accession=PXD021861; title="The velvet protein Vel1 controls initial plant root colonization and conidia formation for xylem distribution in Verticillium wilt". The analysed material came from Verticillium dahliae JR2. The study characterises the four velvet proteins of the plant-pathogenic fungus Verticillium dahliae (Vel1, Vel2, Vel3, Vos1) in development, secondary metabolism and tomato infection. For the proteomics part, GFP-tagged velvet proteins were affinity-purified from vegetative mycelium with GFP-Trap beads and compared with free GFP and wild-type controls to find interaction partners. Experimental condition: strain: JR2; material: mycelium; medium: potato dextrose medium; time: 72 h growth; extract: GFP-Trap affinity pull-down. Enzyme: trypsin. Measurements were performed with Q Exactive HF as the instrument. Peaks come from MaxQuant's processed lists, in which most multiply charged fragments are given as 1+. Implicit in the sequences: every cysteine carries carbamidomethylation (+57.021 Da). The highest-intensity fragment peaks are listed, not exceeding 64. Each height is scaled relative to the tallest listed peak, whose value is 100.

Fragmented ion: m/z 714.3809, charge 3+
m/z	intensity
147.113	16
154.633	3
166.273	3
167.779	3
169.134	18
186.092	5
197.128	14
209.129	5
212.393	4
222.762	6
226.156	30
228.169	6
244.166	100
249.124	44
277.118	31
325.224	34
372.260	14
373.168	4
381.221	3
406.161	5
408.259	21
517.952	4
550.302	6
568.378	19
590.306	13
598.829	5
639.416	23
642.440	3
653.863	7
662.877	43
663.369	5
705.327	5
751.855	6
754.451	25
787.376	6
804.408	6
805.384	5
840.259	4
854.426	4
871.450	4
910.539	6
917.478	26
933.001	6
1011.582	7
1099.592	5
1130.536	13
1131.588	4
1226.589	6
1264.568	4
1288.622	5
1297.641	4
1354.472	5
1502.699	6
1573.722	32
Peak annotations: y1 +K = 147.113 | y2 +P = 244.166 | y3 +K = 372.260 | y5 +PV = 568.378 | y6 +A = 639.416 | y7 +D = 754.451 | y9 +GV = 910.539 | y10 +T = 1011.582 | y17++ = 933.001 | b2 +FE = 277.118 | b3 +E = 406.161 | b6 +KDR = 805.384 | b9 +PLD = 1130.536 | b11 +TG = 1288.622 | b13 +VD = 1502.699 | b13++ = 751.855 | b14 +A = 1573.722 | b14++ = 787.376 | y2-H2O = 226.156 | a2 = 249.124 | internal PV-CO = 169.134 | internal PV = 197.128 | internal VK = 228.169 | internal PVK = 325.224
Leading candidate: FEEKDRPLDTGVDAPVKPK
Certainty: 0.99
Modifications: none | Elemental formula: C95H153N25O31 | Cleavages seen: 12 of 18 | Protein match: Plasma membrane ATPase (BJF96_g5017, A0A2J8C3N6) | Protein's organism: Verticillium dahliae | Neutral mass: 2140.121 Da